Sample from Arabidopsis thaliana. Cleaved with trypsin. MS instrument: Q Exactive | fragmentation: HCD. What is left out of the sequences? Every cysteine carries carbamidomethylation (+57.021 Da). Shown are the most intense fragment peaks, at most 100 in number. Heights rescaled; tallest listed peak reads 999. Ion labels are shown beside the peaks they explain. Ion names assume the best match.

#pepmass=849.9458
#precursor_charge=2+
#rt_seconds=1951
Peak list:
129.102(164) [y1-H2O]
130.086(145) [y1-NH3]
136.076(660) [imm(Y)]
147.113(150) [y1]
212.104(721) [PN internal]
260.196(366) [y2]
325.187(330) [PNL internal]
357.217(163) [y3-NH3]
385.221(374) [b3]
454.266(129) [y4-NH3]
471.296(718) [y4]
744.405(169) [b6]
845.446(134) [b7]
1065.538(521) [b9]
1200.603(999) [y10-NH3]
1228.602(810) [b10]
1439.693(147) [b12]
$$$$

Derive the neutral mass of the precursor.
Result 1697.877 Da; calc: (m/z − 1.00728) × 2.

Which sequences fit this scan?
RVEPYVTYGYPNLK [near certain, 99%]

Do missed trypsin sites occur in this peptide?
1, C-terminal to R1.

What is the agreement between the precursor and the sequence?
The expected m/z is 849.9461, making the error -0.4 ppm.